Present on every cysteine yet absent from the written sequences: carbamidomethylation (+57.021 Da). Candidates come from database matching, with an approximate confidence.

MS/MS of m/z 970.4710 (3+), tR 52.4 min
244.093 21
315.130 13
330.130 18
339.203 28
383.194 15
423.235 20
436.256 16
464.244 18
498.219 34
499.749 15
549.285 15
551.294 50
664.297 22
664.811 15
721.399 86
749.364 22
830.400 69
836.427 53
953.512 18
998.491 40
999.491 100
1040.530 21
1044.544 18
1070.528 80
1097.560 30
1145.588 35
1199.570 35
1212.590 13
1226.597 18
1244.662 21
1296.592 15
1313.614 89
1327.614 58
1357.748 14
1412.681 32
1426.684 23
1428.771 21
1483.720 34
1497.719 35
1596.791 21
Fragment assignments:
- 244.093: int. EN
- 315.130: int. NEA
- 330.130: int. VDD
- 383.194: int. PAVD
- 423.235: y3
- 498.219: int. PAVDD
- 499.749: b9++
- 549.285: b10++
- 551.294: y5
- 721.399: y7
- 749.364: b14++
- 830.400: b7
- 836.427: y8
- 998.491: b9
- 999.491: y9
- 1070.528: y10
- 1097.560: b10
- 1199.570: y11
- 1212.590: b11
- 1296.592: y12-NH3
- 1313.614: y12
- 1327.614: b12
- 1412.681: y13
- 1426.684: b13
- 1483.720: y14
- 1497.719: b14
- 1596.791: b15
Top hit: TVRTENEPAVDDVAVNEAYDGLGATFR - 0.99
Modified residues: none; Calculated monoisotopic mass: 2908.3839 Da; Share of listed intensity explained: 80%; Backbone bonds with an ion: 15 of 26; From protein: Neutral metalloproteinase (FRAAL4610, Q0RGY3); Location: 102-128; Species: Frankia alni; Measured neutral mass: 2908.391 Da

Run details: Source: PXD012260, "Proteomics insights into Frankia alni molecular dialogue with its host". Derived from Frankia alni ACN14a. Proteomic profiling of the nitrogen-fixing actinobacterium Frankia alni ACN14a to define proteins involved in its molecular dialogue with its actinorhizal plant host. Sample conditions: strain: ACN14a. The protease here was trypsin. MS used: Q Exactive.